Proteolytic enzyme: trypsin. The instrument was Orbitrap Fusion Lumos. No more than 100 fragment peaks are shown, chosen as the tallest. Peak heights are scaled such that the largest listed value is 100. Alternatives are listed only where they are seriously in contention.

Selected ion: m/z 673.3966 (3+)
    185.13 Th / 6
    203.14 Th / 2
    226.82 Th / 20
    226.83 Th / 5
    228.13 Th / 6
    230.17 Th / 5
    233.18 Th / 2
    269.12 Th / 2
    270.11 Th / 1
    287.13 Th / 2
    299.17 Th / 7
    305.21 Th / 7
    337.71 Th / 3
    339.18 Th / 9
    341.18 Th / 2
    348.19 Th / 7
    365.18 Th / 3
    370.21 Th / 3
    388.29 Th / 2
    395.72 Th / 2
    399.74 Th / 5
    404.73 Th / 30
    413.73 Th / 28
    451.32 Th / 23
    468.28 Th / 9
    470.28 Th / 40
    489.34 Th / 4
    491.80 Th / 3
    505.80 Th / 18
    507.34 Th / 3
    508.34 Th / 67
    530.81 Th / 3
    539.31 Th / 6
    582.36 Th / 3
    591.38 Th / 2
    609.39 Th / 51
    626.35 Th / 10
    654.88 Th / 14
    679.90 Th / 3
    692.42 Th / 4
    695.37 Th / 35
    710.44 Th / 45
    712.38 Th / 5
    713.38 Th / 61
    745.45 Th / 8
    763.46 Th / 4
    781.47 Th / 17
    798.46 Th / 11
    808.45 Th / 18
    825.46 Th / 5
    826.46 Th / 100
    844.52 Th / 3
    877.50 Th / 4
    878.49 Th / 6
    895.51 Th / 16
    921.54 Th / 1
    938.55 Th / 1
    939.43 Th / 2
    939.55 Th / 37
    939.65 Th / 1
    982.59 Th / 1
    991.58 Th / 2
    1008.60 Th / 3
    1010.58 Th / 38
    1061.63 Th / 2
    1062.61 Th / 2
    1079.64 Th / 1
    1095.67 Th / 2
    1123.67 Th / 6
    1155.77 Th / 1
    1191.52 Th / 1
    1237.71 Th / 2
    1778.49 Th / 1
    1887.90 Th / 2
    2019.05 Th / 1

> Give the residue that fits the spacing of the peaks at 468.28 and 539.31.
A gap of 71.03 fits alanine (A), residue mass 71.04.

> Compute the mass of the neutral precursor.
Result 2017.168 Da; calc: (m/z − 1.00728) × 3.

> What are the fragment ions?
y1 = 451.32 | y2 = 508.34 | y3 = 609.39 | y4 = 710.44 | y5 = 781.47 | y6 = 895.51 | y7 = 1008.60 | y8 = 1079.64 | b1 = 468.28 | b2 = 539.31 | b3 = 626.35 | b4 = 713.38 | b5 = 826.46 | b6 = 939.55 | b7 = 1010.58 | b8 = 1123.67 | b9 = 1237.71 | y3-H2O = 591.38 | y4-H2O = 692.42 | y5-H2O = 763.46 | y6-H2O = 877.50 | y6-NH3 = 878.49 | y8-H2O = 1061.63 | y8-NH3 = 1062.61 | b4-H2O = 695.37 | b5-H2O = 808.45 | b6-H2O = 921.54 | a5 = 798.46 | a7 = 982.59 | a8 = 1095.67 | internal-LA = 185.13 | internal-LN = 228.13 | internal-NAT-H2O = 269.12 | internal-NAT = 287.13 | internal-ALN = 299.17 | internal-ALNA = 370.21 | whole tag = 305.21

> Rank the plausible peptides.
{"[TMTpro]-YASSILALNATTGK[TMTpro]": "99%"}

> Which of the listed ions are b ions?
b1, b2, b3, b4, b5, b6, b7, b8 and b9.

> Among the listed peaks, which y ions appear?
y1, y2, y3, y4, y5, y6, y7 and y8.

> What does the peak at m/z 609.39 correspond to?
Ion y3 is the peak at m/z 609.39: the last 3 residues (TGK), charge 1+.